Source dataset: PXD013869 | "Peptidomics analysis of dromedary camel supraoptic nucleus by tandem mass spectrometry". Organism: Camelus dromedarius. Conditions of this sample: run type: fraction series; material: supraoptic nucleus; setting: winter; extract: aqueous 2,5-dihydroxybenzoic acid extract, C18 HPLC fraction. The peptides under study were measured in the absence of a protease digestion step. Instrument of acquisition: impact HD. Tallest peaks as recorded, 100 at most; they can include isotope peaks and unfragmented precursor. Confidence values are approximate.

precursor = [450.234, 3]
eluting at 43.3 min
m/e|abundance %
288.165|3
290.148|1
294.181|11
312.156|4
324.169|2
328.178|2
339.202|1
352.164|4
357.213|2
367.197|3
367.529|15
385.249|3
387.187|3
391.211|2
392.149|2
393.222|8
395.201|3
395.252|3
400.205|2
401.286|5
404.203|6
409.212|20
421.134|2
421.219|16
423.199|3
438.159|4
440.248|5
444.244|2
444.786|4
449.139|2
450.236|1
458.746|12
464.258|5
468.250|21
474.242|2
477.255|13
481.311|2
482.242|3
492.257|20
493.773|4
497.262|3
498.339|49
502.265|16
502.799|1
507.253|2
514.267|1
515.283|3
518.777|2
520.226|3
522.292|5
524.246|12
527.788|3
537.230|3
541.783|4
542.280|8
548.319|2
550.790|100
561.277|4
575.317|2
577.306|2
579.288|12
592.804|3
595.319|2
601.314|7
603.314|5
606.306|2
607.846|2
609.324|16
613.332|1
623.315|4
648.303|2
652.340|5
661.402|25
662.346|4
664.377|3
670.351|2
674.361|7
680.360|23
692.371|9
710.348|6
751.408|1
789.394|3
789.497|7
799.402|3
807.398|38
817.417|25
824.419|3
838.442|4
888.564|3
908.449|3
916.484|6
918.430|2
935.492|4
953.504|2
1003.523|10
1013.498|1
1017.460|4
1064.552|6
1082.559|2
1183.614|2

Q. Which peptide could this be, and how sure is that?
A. FTPSVHASLDKF 99%

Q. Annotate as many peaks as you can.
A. 294.181: y2+, 324.169: internal SVH, 357.213: internal LDK, 367.529: y10+++, 387.187: internal ASLD, 395.201: internal SVHA, 400.205: y7-H2O++, 409.212: y3+, 421.219: internal PSVH, 444.244: internal SLDK, 450.236: precursor+++, 458.746: y8++, 492.257: internal PSVHA, 502.265: y9++, 514.267: b5-H2O+, 522.292: y4+, 541.783: y10-H2O++, 542.280: y10-NH3++, 550.790: y10++, 579.288: internal PSVHAS, 592.804: y11-NH3++, 601.314: y11++, 609.324: y5+, 662.346: y6-H2O+, 680.360: y6+, 799.402: y7-H2O+, 817.417: y7+, 916.484: y8+, 1003.523: y9+, 1082.559: y10-H2O+, 1183.614: b11+